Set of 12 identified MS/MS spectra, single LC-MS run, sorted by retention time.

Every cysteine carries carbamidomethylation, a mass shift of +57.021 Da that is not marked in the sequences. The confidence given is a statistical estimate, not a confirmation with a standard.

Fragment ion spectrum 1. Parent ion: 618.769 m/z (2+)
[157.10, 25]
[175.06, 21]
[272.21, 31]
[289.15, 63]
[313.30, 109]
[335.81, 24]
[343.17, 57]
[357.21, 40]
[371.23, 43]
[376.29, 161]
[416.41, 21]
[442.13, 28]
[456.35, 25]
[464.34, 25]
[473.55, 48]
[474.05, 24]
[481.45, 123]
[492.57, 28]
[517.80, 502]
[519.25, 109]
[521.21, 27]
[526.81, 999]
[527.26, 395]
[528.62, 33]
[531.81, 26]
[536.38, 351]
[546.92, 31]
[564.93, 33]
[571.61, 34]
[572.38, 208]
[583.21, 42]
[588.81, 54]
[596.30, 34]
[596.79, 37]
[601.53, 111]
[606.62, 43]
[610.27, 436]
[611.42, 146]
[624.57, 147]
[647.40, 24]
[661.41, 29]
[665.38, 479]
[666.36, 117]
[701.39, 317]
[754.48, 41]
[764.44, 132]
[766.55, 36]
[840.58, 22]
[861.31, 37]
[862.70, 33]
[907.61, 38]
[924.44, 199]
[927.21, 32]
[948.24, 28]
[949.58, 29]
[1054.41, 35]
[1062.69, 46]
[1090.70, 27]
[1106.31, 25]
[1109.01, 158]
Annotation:
y2	289.15
y3	376.29
y4	536.38
y5	665.38
y6	764.44
y7	924.44
y8++	526.81
b3	313.30
b5	572.38
b6	701.39
b7	861.31
y2-NH3	272.21
y4-NH3	519.25
y5-H2O	647.40
y8-H2O++	517.80
b4-NH3	456.35
y5 iso1	666.36
Peptide: AIQCVECSNR
Certainty: 0.99

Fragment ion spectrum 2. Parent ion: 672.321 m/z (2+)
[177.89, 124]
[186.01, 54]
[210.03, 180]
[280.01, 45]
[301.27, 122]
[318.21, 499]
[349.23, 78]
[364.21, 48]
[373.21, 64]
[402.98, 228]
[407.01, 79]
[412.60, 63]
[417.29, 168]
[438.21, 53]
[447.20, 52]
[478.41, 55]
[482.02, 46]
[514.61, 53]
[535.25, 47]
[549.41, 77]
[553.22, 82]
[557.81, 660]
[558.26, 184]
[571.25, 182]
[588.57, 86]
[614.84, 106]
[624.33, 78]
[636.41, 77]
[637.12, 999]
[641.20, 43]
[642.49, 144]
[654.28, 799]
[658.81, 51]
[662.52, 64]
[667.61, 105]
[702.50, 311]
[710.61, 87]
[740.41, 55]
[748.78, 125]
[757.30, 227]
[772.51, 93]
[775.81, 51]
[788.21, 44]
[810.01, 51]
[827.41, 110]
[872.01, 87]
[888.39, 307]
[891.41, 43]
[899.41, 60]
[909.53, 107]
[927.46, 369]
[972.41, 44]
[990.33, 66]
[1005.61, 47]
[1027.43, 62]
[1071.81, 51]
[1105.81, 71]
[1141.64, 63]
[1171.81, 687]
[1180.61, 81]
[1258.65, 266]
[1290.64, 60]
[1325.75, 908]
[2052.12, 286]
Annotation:
y3	318.21
y4	417.29
y7	702.50
y9	888.39
y11++	557.81
y12	1171.81
y13++	614.84
b6	571.25
b8	757.30
b10	927.46
y3-NH3	301.27
b5-H2O	438.21
b6-H2O	553.22
b7-H2O	624.33
b10-H2O	909.53
b13-NH3	1180.61
a10	899.41
Peptide: DGGPEDADGLVNGK
Certainty: 0.99

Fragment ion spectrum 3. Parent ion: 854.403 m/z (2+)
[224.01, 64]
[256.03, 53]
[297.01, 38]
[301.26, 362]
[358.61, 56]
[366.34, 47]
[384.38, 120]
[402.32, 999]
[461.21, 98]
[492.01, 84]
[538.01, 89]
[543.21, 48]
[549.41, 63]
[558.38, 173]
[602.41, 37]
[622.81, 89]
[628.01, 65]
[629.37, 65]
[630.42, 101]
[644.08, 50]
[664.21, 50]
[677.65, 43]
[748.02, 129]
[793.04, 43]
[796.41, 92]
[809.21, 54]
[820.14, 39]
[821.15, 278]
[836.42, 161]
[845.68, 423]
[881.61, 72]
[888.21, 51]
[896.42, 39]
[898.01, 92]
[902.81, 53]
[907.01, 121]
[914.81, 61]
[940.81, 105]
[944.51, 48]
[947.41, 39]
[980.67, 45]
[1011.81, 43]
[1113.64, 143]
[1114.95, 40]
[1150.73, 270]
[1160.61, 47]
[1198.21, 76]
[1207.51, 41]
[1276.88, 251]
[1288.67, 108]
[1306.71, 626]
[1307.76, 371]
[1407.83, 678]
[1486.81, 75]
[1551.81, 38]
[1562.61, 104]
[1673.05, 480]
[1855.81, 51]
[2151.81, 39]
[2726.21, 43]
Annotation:
y3	301.26
y4	402.32
y6	558.38
y7	629.37
y12	1113.64
y13	1276.88
b8	881.61
b9	980.67
b11	1150.73
b12	1207.51
b13	1306.71
b14	1407.83
y4-H2O	384.38
b13-H2O	1288.67
b15-H2O	1486.81
prec-H2O++	845.68
b13 iso1	1307.76
Peptide: ACAEYGTQVVAGVTPGK
Certainty: 0.99

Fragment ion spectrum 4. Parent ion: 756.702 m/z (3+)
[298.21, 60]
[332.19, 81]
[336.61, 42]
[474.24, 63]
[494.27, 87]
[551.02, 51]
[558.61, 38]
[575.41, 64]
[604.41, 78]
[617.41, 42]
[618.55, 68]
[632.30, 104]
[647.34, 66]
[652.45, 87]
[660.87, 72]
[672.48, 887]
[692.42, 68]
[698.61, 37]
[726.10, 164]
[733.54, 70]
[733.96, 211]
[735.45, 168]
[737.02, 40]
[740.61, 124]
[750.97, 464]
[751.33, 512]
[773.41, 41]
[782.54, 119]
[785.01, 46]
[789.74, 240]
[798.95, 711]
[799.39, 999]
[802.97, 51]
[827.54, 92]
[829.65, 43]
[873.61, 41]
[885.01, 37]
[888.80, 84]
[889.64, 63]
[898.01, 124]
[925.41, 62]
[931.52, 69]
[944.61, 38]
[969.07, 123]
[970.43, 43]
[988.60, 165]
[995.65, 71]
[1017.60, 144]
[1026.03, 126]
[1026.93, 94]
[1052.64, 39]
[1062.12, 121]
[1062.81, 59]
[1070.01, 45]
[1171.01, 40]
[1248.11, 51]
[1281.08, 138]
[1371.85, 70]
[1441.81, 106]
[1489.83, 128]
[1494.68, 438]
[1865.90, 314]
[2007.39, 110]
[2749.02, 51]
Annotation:
y3	332.19
y5	474.24
y6	575.41
y7	672.48
y9	931.52
y10	988.60
b9	995.65
b15++	799.39
b17++	898.01
b18	1865.90
b19++	969.07
b20++	1026.03
y8-H2O	782.54
y10-H2O	970.43
b14-H2O++	726.10
b21-H2O++	1052.64
b12-H2O++ or b12-NH3++	632.30
prec-H2O+++	750.97
Peptide: IHQTADMVVLATGMQPTAANAK
Certainty: 0.90

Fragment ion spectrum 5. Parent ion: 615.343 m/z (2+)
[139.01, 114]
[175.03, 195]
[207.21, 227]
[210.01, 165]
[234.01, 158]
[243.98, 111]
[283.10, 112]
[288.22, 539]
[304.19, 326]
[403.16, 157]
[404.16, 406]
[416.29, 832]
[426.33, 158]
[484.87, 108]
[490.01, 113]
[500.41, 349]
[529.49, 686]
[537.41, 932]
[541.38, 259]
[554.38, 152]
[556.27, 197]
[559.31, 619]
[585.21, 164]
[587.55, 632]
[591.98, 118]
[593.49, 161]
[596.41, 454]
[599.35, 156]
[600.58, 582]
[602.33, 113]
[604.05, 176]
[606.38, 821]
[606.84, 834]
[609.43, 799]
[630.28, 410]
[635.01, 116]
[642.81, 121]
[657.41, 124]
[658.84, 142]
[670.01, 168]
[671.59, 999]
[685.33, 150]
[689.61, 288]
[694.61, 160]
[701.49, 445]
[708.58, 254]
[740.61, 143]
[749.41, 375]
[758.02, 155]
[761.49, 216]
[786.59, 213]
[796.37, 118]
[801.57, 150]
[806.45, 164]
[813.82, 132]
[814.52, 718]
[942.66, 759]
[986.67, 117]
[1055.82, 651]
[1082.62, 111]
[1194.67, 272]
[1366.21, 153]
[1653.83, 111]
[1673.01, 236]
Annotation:
y1	175.03
y2	288.22
y3	416.29
y4	529.49
y5	600.58
y6	671.59
y9	986.67
b5	559.31
b6	630.28
b7	701.49
b8	814.52
b9	942.66
b10	1055.82
b5-H2O	541.38
a8	786.59
prec-H2O++	606.38
Peptide: GWSEVAALQLR
Certainty: 0.99

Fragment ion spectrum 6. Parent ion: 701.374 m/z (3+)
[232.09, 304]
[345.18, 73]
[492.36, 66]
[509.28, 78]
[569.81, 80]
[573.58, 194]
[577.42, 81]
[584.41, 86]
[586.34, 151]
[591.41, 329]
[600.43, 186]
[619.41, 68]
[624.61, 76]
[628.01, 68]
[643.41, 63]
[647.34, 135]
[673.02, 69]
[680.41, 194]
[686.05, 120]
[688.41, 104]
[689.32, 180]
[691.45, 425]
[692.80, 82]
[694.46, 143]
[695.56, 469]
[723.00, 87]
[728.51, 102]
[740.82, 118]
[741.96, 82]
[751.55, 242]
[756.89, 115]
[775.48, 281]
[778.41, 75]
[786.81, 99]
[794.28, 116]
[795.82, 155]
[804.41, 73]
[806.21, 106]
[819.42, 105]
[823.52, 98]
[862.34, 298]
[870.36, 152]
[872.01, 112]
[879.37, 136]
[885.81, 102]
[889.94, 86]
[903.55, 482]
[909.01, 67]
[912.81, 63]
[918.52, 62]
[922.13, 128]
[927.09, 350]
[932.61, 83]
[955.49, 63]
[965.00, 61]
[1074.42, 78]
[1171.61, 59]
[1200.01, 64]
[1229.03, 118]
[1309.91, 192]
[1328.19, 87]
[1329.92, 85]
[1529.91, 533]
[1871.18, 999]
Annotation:
y2	232.09
y3	345.18
y5	573.58
y7	775.48
y8	903.55
y15++	819.42
b14	1529.91
b16++	879.37
b17	1871.18
b11-H2O++	591.41
b17-H2O++	927.09
b18-H2O++	955.49
b11++ or a5	600.43
prec-H2O+++	695.56
Peptide: ITHIYEGTNGIQAMDLLGR
Certainty: 0.90

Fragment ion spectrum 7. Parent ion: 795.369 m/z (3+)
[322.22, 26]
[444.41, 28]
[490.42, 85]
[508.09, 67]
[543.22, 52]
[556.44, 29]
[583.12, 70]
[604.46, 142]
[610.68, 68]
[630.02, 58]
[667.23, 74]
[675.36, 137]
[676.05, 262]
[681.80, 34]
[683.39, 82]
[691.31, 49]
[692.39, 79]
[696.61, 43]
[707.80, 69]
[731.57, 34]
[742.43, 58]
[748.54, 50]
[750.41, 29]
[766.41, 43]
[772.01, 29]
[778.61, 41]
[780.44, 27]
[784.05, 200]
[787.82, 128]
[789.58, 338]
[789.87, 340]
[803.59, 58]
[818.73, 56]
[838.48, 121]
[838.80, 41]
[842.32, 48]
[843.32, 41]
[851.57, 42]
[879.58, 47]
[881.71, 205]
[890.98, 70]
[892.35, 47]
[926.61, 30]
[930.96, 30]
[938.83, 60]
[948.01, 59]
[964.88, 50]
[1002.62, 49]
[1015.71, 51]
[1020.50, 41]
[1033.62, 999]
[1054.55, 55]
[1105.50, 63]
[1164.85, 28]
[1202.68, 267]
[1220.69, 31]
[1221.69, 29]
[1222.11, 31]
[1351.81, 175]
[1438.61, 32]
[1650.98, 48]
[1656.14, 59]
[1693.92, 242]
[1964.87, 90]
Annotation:
y2	322.22
y4	490.42
y5	604.46
y7	778.61
y8	879.58
y10	1033.62
y11++	583.12
y16++	818.73
b9	1020.50
b11	1220.69
b12	1351.81
b16	1693.92
b17++	890.98
b18++	948.01
y10-H2O	1015.71
b9-H2O	1002.62
b11-H2O	1202.68
b16-H2O++	838.48
prec-H2O+++	789.58
b11 iso1	1221.69
Peptide: FLCPCAGTISLMPGTSSNPAFR
Certainty: 0.99

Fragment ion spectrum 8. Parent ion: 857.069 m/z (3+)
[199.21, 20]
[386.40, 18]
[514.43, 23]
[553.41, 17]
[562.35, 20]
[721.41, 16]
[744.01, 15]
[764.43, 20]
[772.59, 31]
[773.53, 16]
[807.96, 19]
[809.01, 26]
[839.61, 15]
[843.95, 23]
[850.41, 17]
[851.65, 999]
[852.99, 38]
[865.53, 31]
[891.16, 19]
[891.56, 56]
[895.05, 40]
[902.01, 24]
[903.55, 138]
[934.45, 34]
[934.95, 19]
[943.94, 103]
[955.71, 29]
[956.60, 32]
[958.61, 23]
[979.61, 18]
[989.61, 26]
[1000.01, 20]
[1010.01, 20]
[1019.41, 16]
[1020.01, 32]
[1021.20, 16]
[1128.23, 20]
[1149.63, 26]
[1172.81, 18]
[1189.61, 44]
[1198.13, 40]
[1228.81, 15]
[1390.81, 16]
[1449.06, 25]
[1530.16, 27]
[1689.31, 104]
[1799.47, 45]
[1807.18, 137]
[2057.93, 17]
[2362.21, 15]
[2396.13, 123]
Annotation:
y6	764.43
y7	865.53
y8	979.61
y10++	562.35
y17++	943.94
y18++	1000.01
b5	386.40
b6	514.43
b11	955.71
b18++	852.99
b19++	903.55
b24++	1198.13
y17-H2O++	934.45
b3-NH3	199.21
b18-H2O++	843.95
Peptide: SGAVAQGLSAINTYIGSNTPDDYVR
Certainty: 0.90

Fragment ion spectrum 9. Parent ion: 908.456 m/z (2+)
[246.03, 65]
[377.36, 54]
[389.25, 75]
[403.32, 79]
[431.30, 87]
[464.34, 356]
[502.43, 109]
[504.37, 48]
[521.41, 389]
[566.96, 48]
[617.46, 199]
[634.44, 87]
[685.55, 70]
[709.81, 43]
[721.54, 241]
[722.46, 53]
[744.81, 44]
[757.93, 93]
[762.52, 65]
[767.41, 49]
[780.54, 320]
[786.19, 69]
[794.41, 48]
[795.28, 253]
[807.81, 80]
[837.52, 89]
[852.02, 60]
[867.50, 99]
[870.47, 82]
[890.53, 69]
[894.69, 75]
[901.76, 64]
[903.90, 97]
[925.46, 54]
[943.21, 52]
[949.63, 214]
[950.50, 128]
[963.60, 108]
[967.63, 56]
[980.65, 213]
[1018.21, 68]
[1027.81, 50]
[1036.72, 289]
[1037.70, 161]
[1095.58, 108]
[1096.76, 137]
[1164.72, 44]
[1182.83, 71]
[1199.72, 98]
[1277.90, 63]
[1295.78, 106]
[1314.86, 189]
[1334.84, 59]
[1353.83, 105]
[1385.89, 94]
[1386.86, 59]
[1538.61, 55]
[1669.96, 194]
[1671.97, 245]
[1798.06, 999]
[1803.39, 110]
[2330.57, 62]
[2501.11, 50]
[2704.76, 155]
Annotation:
y3	377.36
y4	464.34
y5	521.41
y6	634.44
y7	721.54
y9	949.63
y10	1036.72
y11	1199.72
y12	1314.86
y13	1385.89
y16++	852.02
b4	431.30
b5	502.43
b6	617.46
b7	780.54
b8	867.50
b9	980.65
b10	1095.58
b12	1295.78
b16	1669.96
y5-NH3	504.37
y14-H2O++	757.93
b7-H2O	762.52
b9-NH3	963.60
b11-H2O	1164.72
b12-H2O	1277.90
b13-H2O	1334.84
a4	403.32
y7 iso1	722.46
y9 iso1	950.50
y10 iso1	1037.70
y13 iso1	1386.86
Peptide: IIGFADYSIDSIGSMVK
Certainty: 0.99

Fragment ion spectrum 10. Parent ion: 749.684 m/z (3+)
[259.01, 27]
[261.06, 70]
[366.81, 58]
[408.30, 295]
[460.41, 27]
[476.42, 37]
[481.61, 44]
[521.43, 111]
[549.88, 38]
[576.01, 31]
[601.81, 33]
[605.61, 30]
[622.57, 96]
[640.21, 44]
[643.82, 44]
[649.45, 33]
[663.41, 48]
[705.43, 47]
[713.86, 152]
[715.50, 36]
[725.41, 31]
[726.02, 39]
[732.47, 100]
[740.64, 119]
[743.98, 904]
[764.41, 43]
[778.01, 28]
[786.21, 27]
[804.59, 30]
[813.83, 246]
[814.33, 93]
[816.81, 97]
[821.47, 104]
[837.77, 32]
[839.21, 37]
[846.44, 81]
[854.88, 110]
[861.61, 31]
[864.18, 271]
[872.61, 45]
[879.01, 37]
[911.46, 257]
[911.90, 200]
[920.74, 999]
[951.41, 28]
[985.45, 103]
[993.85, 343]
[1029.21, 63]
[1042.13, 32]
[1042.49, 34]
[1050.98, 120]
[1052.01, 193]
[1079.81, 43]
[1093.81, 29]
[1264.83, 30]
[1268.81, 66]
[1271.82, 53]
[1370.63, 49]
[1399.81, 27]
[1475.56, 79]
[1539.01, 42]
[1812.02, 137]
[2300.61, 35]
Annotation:
y3	408.30
y4	521.43
y5	622.57
y7	821.47
b11++	576.01
b12++	649.45
b13++	713.86
b15++	813.83
b16++	864.18
b17++	920.74
b18++	993.85
b19++	1050.98
y6-H2O	732.47
b14-H2O++	740.64
b16-H2O++	854.88
b17-H2O++	911.46
b19-H2O++	1042.13
prec-H2O+++	743.98
Peptide: DHAGVGDFYGMFEAQTIFNK
Certainty: 0.90

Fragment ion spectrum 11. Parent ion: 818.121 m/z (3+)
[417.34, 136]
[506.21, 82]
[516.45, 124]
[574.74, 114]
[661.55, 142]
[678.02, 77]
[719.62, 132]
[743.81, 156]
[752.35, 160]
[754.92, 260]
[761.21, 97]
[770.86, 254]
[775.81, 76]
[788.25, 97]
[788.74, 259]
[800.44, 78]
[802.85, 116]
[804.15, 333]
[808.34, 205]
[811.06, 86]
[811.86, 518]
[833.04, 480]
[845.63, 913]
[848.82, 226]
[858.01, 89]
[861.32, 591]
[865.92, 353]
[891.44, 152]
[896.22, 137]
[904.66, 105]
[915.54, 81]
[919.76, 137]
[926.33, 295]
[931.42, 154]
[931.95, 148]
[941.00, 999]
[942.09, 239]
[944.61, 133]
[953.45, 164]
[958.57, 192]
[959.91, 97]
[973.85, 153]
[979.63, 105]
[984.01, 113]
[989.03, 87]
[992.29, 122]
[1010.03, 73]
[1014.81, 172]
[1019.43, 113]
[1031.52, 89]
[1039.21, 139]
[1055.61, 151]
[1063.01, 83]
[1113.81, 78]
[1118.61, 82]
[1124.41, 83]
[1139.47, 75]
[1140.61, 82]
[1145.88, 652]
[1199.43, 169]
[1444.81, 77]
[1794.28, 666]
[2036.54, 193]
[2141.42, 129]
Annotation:
y3	417.34
y4	516.45
y8	788.74
y9	845.63
y10	944.61
y22	2141.42
b14++	719.62
b15++	754.92
b16++	804.15
b17++	833.04
b18++	861.32
b20++	941.00
b9-NH3	904.66
b20-H2O++	931.95
b22-H2O++	1010.03
Peptide: VVIALPQSLMQEAGAVGGASGVELR
Certainty: 0.90

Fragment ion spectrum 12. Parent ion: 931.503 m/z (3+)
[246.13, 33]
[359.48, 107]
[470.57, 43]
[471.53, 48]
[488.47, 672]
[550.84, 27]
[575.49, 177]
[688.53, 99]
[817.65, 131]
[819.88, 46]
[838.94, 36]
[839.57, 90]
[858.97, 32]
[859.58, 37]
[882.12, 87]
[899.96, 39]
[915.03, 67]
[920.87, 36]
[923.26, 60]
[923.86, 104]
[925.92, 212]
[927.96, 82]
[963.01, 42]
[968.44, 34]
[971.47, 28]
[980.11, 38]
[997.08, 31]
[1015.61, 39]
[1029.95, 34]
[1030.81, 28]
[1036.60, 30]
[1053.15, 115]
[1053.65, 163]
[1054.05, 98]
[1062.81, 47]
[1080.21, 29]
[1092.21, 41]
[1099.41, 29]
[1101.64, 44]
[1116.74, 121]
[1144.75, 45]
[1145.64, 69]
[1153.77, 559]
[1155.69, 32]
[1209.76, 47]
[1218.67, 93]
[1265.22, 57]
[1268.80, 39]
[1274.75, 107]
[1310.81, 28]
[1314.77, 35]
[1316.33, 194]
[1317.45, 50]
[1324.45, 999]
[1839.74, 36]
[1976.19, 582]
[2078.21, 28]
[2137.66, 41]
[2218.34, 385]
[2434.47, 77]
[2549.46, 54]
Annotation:
y3	359.48
y4	488.47
y5	575.49
y6	688.53
y7	817.65
y9	1029.95
y10	1116.74
y17++	968.44
b10++	550.84
b18	1976.19
b19++	1053.15
b20	2218.34
b22	2434.47
y4-H2O	470.57
y4-NH3	471.53
b17-H2O++	923.26
b17-NH3++	923.86
b23-H2O++	1265.22
b24-H2O++	1314.77
prec-H2O+++	925.92
Peptide: ADITKDDVIEFIANMSVLELSELVK
Certainty: 0.90

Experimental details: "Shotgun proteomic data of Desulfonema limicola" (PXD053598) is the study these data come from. The sample derives from Desulfonema limicola str. Jadebusen. Proteogenomic study of substrate-dependent catabolic and regulatory networks in the sulfate-reducing family Desulfobacteraceae. This dataset covers shotgun proteomes (soluble fraction) of Desulfonema limicola grown anaerobically with different organic substrates, here butyrate and a fatty acid mix, in biological replicates. Digestion: trypsin. Recorded on Bruker Daltonics amaZon series. Fragment tolerance: 0.5 m/z.